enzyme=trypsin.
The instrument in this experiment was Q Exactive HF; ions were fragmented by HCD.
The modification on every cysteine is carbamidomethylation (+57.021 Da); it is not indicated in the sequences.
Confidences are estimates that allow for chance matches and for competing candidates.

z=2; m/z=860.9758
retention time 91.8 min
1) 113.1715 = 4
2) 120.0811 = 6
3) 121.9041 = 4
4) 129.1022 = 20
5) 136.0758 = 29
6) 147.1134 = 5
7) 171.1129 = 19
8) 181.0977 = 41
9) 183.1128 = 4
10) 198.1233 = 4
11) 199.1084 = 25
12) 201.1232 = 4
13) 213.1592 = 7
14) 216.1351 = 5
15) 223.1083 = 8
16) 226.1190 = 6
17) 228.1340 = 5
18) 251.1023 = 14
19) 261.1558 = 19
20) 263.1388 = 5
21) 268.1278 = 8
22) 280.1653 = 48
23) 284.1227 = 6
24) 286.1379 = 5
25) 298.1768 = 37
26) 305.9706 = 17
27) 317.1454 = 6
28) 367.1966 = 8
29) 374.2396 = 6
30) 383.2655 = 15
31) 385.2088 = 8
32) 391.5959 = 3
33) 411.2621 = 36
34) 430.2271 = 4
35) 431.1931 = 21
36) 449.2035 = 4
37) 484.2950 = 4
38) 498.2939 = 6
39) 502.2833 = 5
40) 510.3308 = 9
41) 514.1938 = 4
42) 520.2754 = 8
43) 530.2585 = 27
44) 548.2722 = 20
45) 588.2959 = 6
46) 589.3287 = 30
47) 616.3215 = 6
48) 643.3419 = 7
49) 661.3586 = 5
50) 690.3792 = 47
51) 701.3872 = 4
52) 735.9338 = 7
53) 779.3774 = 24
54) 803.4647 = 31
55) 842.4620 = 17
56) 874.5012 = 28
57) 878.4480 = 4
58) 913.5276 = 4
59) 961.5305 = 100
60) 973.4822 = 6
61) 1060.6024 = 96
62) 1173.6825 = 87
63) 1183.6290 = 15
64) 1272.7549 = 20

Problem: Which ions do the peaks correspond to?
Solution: [(147.1134, "y1"), (261.1558, "y2"), (374.2396, "y3"), (589.3287, "y5"), (690.3792, "y6"), (803.4647, "y7"), (874.5012, "y8"), (961.5305, "y9"), (1060.6024, "y10"), (1173.6825, "y11"), (1272.7549, "y12"), (735.9338, "y14(2+)"), (251.1023, "b2"), (449.2035, "b4"), (548.2722, "b5"), (661.3586, "b6"), (129.1022, "y1-H2O"), (431.1931, "b4-H2O"), (530.2585, "b5-H2O"), (643.3419, "b6-H2O"), (223.1083, "a2"), (520.2754, "a5"), (171.1129, "int. PT-CO"), (181.0977, "int. PT-H2O"), (183.1128, "int. TV-H2O"), (199.1084, "int. PT"), (201.1232, "int. TV"), (213.1592, "int. VI"), (228.1340, "int. IN"), (268.1278, "int. SPT-H2O"), (280.1653, "int. PTV-H2O"), (286.1379, "int. SPT"), (298.1768, "int. PTV"), (317.1454, "int. TSQ"), (385.2088, "int. SPTV"), (411.2621, "int. PTVI"), (430.2271, "int. ITSQ"), (510.3308, "int. PTVIV"), (136.0758, "immonium Y")]

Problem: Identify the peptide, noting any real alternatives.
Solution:
1) YSPTVIVSAITSQINK (prob. 99%)

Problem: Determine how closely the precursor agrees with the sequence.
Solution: With a calculated m/z of 860.9776, the error comes to -2.1 ppm.

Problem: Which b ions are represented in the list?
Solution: b2, b4, b5 and b6.